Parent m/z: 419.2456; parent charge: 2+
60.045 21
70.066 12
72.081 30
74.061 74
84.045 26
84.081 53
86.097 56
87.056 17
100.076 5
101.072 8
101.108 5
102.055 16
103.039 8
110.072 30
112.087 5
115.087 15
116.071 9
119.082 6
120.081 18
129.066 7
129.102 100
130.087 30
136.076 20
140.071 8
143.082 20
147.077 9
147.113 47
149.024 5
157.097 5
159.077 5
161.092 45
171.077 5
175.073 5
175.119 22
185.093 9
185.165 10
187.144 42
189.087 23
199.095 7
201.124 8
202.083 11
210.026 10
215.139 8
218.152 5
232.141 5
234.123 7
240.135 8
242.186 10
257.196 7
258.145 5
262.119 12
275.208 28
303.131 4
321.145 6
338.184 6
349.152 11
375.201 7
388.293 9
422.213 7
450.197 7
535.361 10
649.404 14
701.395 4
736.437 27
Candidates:
1. TSNFIKK - almost certain
PTMs: none
Molecular formula: C38H64N10O11
Monoisotopic mass: 836.4756 Da
Precursor error: +1.2 ppm
Protein: Elongation factor 1-alpha (TEF1, P02994)
Specificity: one end was not made by the enzyme
Residues whose order the peaks leave open: none
Peaks accounted for: 60.045 is imm S, 74.061 is a1, 84.081 is imm K-17, 86.097 is imm L/I, 87.056 is imm N, 101.108 is imm K, 120.081 is imm F, 129.102 is y1-18, 130.087 is y1-17, 147.113 is y1, 161.092 is a2, 171.077 is b2-18, 189.087 is b2, 257.196 is y2-18, 275.208 is y2, 303.131 is b3, 349.152 is internal SNF, 375.201 is internal NFI, 388.293 is y3, 450.197 is b4, 535.361 is y4, 649.404 is y5, 736.437 is y6

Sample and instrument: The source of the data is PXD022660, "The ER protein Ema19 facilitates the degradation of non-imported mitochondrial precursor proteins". Species listed for the study: Chlamydomonas reinhardtii and Saccharomyces cerevisiae. Cleaved with trypsin. Data acquired on Q Exactive HF. Note that fragments of known charge are reported as if singly charged.